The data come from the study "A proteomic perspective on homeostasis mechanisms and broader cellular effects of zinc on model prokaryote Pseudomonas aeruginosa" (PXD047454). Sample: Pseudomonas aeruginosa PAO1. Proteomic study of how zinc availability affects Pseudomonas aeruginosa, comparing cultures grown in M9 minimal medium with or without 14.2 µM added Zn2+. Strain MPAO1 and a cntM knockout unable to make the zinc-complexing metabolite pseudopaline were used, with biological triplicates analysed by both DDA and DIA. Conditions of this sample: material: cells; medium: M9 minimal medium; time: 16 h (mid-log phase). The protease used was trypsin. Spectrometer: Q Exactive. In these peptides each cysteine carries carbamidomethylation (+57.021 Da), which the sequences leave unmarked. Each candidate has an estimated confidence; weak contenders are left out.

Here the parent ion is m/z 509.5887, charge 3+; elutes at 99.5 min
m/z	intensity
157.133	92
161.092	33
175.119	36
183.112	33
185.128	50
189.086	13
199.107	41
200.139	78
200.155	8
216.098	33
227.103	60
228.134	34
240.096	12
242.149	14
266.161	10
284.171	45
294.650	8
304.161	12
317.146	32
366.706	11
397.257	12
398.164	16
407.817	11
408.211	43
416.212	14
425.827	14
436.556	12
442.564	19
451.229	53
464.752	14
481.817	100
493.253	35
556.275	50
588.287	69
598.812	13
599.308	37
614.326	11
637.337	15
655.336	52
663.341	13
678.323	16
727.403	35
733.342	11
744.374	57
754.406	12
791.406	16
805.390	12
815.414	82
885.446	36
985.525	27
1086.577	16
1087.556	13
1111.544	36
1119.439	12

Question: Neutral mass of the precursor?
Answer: 1525.744 Da, the result of (m/z minus 1.00728) times 3.

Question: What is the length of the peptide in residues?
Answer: It contains 13 residues.

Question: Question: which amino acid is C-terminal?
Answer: K, lysine.

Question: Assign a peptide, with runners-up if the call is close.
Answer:
1. TSQVPEMVEELHK	0.99

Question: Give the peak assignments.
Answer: a2 161.092, b2 189.086, y2-H2O 266.161, y2 284.171, b3 317.146, y3 397.257, b4 416.212, y9++ 556.275, y5 655.336, y6 754.406, y7 885.446, y9 1111.544
Probable co-eluting peptide: ALQQTGLAGVHFER, charge 3, m/z 509.61; its peaks: y1 175.119, b2 185.128, y2 304.161, y3 451.229, y4 588.287, y6 744.374, y7 815.414, y9 985.525